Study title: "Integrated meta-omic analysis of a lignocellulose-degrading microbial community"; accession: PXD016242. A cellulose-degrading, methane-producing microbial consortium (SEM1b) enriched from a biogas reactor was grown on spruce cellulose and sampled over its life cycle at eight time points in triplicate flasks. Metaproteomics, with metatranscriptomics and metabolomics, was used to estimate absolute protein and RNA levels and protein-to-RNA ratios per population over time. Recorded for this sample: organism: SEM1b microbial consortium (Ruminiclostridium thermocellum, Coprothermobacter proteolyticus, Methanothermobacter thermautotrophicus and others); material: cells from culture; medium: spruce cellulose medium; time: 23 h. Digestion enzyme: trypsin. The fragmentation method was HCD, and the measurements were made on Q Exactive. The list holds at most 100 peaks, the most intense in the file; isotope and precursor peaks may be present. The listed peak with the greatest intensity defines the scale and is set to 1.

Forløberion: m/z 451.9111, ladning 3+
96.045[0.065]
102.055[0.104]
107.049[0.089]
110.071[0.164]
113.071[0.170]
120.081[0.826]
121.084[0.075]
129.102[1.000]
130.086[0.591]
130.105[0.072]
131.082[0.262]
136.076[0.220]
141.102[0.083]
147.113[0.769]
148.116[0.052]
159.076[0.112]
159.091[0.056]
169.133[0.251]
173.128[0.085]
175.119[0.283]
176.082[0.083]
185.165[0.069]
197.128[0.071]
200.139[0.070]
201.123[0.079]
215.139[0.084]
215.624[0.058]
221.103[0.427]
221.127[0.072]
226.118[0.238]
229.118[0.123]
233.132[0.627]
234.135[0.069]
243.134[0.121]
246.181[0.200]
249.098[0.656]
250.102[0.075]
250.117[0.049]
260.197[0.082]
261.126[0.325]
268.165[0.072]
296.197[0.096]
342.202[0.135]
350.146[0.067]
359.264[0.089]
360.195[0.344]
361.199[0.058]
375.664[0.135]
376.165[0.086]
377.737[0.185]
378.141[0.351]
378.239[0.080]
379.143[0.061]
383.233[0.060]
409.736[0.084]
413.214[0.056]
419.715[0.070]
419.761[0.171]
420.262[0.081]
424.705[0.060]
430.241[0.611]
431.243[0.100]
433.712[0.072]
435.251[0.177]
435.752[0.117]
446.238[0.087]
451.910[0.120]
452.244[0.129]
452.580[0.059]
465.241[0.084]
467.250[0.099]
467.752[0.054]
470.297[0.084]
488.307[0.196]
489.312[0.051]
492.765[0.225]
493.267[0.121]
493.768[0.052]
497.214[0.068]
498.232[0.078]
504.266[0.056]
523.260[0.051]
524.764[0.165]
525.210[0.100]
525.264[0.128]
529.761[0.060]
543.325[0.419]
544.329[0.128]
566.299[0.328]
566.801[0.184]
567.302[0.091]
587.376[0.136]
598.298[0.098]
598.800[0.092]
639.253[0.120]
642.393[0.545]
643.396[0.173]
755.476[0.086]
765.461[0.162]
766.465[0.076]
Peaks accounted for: 147.113 y1 +K | 246.181 y2 +V | 359.264 y3 +L | 488.307 y4 +E | 587.376 y5 +V | 249.098 b2 +[Gln->pyro-Glu]-QH | 639.253 b5 +QFD | 433.712 b7 2+ +KV | 498.232 b8 2+ +E | 129.102 y1-H2O | 130.086 y1-NH3 | 470.297 y4-H2O | 375.664 b6-NH3 2+ | 424.705 b7-H2O 2+ | 221.103 a2 | 446.238 precursor-NH3 3+ | 451.910 precursor 3+ | 342.202 internal-VEL | 102.055 E immonium | 110.071 H immonium | 120.081 F immonium | 121.084 F immonium iso1 | 130.105 y1-H2O iso1 | 148.116 y1 iso1 | 250.102 b2 iso1 | 376.165 b6-NH3 2+ iso1 | 452.244 precursor 3+ iso1 | 452.580 precursor 3+ iso2 | 489.312 y4 iso1
Sequences that fit:
* [Gln->pyro-Glu]-QHQFDKVELVK - 99%
Chemical formula: C62H96N16O18; Error: +1.9 ppm; Cleavages seen: 7 of 10; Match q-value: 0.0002; Protein: Serine--tRNA ligase (serS, I4BVY8); Protein positions: 277-287; Organism: Acetomicrobium mobile; Observed mass: 1352.711 Da; Stretches of unproven order: Q1-H2, Q3-D5
Likely co-fragmented peptide: M[Oxidation]LVIPASR (2+, m/z 451.76): 175.119 y1 | 261.126 b2 | 360.195 b3 | 430.241 y4 | 543.325 y5 | 642.393 y6 | 755.476 y7